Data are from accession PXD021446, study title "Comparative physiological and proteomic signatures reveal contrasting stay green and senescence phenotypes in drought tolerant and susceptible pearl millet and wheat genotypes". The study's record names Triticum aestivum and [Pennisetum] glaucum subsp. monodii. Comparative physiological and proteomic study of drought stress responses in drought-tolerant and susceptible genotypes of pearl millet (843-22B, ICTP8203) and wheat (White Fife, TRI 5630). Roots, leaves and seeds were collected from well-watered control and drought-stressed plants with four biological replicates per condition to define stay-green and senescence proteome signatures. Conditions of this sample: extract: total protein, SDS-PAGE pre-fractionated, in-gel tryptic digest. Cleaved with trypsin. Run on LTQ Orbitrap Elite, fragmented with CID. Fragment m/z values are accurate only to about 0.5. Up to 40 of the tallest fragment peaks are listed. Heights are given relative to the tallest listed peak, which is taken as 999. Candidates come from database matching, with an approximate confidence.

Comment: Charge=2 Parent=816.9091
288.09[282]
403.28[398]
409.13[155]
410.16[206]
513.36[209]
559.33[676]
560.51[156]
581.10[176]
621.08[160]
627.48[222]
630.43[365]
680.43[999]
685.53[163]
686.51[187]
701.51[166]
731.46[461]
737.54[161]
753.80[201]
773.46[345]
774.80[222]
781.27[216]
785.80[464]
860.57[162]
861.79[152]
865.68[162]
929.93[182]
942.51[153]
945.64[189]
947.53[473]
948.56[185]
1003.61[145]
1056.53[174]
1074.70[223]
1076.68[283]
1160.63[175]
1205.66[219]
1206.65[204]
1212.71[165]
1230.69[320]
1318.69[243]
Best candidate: SNILEESETAGVDLR [0.99]
Modified residues: none
Elemental formula: C67H113N19O28
Monoisotopic mass: 1631.8002 Da
Precursor mass error: +2.1 ppm
Intensity explained: 52%
Bonds covered: 9 of 14
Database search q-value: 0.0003
Source protein: Aminotransferase-like plant mobile domain-containing protein (CFC21_109792, A0A9R1MM34)
Protein positions: 394-408
Measured neutral mass: 1631.804 Da
Peak annotations:
y3: 403.28
y5: 559.33
y5 isotope: 560.51
y6: 630.43
b6: 686.51
y7: 731.46
b7: 773.46
y8: 860.57
y9: 947.53
y9 isotope: 948.56
b9: 1003.61
b10-H2O: 1056.53
b10: 1074.70
y10: 1076.68
y11: 1205.66
y11 isotope: 1206.65
b12-H2O: 1212.71
b12: 1230.69
y12: 1318.69